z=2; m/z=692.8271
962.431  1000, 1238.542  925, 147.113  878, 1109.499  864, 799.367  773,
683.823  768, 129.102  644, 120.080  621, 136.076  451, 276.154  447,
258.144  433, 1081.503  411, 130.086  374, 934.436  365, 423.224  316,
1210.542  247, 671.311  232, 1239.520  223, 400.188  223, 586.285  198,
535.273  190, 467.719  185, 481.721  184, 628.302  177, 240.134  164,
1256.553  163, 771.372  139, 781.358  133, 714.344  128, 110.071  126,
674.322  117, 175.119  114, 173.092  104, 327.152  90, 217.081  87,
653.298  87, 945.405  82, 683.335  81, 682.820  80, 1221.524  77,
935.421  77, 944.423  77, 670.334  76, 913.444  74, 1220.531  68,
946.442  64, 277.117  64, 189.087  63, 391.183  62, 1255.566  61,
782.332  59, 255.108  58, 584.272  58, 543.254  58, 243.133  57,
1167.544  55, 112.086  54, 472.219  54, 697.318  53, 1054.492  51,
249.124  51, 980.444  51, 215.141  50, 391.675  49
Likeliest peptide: EADRAQQYFEK, near certain, 99%
Mods: none
Precursor mass error: -1.6 ppm
Intensity explained: 86%
Bond coverage: 9 of 10
Measured neutral mass: 1383.640 Da
Peak assignments:
962.431  1000 "b8", 1238.542  925 "b10", 147.113  878 "y1", 1109.499  864 "b9", 799.367  773 "b7",
683.823  768 "p-18^2", 129.102  644 "y1-18", 120.080  621 "imm(F)", 136.076  451 "imm(Y)", 276.154  447 "y2",
258.144  433 "y2-18", 1081.503  411 "a9", 130.086  374 "y1-17", 934.436  365 "a8", 423.224  316 "y3",
1210.542  247 "a10", 671.311  232 "b6", 1239.520  223 "unknown", 400.188  223 "b7^2", 586.285  198 "y4",
535.273  190 "y8^2", 467.719  185 "unknown", 481.721  184 "b8^2", 628.302  177 "y10^2", 240.134  164 "unknown",
1256.553  163 "unknown", 771.372  139 "a7", 781.358  133 "b7-18", 714.344  128 "y5", 110.071  126 "unknown",
674.322  117 "unknown", 175.119  114 "unknown", 173.092  104 "a2", 327.152  90 "b6-18^2", 217.081  87 "unknown",
653.298  87 "b6-18", 945.405  82 "b8-17", 683.335  81 "unknown", 682.820  80 "unknown", 1221.524  77 "b10-17",
935.421  77 "unknown", 944.423  77 "b8-18", 670.334  76 "unknown", 913.444  74 "y7", 1220.531  68 "b10-18",
946.442  64 "unknown", 277.117  64 "int FE", 189.087  63 "unknown", 391.183  62 "b7-18^2", 1255.566  61 "unknown",
782.332  59 "unknown", 255.108  58 "unknown", 584.272  58 "y9-17^2", 543.254  58 "b5", 243.133  57 "unknown",
1167.544  55 "y9-17", 112.086  54 "imm(R-17)", 472.219  54 "b4", 697.318  53 "y5-17", 1054.492  51 "unknown",
249.124  51 "int FE-28", 980.444  51 "unknown", 215.141  50 "unknown", 391.675  49 "b7-17^2"

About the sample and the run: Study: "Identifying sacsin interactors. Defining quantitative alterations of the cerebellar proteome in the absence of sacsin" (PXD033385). Species listed for the study: Homo sapiens and Mus musculus. Protease used: trypsin. Peptide fragmentation: HCD.